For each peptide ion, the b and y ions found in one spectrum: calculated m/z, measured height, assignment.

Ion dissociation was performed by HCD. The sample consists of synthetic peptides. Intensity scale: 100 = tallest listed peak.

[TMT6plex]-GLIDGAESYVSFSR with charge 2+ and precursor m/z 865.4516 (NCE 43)
175.119 68 y1
262.151 14 y2
287.192 100 b1
400.276 79 b2
409.219 11 y3
496.251 18 y4
513.360 27 b3
595.320 7 y5
628.387 62 b4
685.408 40 b5
756.445 33 b6
758.383 7 y6
845.415 21 y7
885.488 26 b7
972.520 21 b8
974.458 5 y8
1045.495 3 y9
1102.516 45 y10
1135.583 5 b9
1217.543 7 y11
1330.627 4 y12

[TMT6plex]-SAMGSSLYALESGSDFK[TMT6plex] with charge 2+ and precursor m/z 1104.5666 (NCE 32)
317.202 28 b1
376.276 36 y1
388.239 39 b2
519.280 30 b3
523.344 100 y2
576.301 20 b4
638.371 12 y3
663.333 26 b5
725.403 9 y4
750.365 47 b6
782.425 20 y5
845.430 13 y14 2+
863.449 45 b7
869.457 44 y6
998.499 39 y7
1026.513 47 b8
1097.550 45 b9
1111.583 23 y8
1182.620 36 y9
1210.634 20 b10
1339.677 22 b11
1345.684 22 y10
1426.708 6 b12
1458.768 7 y11
1483.730 2 b13
1545.800 7 y12
1570.762 3 b14
1632.832 5 y13
1685.789 16 b15
1689.853 10 y14
1820.894 5 y15
1832.857 2 b16
1891.931 3 y16

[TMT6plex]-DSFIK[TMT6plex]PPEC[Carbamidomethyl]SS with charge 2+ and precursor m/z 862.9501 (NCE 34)
193.082 2 y2
345.197 33 b1
353.113 6 y3
432.229 19 b2
525.323 61 b5 2+
573.850 10 b6 2+
579.208 12 y5
579.298 34 b3
676.261 100 y6
686.897 24 b8 2+
692.382 27 b4
766.913 9 b9 2+
810.429 6 b10 2+
1033.519 12 y7
1049.640 17 b5
1146.603 2 y8
1293.671 1 y9
1380.703 3 y10

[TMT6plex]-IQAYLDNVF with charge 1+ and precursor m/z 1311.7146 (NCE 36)
343.254 52 b1
471.313 100 b2
542.350 81 b3
705.413 60 b4
818.497 15 b5
933.524 51 b6
1047.567 25 b7
1146.636 2 b8

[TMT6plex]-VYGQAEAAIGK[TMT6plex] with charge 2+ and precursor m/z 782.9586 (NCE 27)
329.239 100 b1
376.276 42 y1
433.297 77 y2
492.302 41 b2
546.381 33 y3
549.323 16 b3
617.418 28 y4
618.843 3 y10 2+
677.382 26 b4
688.456 36 y5
748.419 20 b5
817.498 21 y6
877.462 24 b6
888.535 20 y7
948.499 14 b7
1016.594 4 y8
1019.536 20 b8
1073.615 19 y9
1132.620 18 b9
1236.679 33 y10

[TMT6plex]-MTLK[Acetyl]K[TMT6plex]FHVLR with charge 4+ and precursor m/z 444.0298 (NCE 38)
175.119 63 y1
262.669 39 y4 2+
288.203 44 y2
336.203 6 y5 2+
343.557 3 y6 3+
361.211 33 b1
368.240 3 b5 3+
373.228 4 b4 2+
387.271 100 y3
400.259 7 y7 3+
437.954 3 y8 3+
462.258 76 b2
462.949 5 b7 3+
471.636 9 y9 3+
514.832 58 y6 2+
524.330 76 y4
551.857 98 b5 2+
575.342 37 b3
599.885 32 y7 2+
625.391 33 b6 2+
656.427 12 y8 2+
671.399 38 y5
706.951 20 y9 2+
745.448 14 b4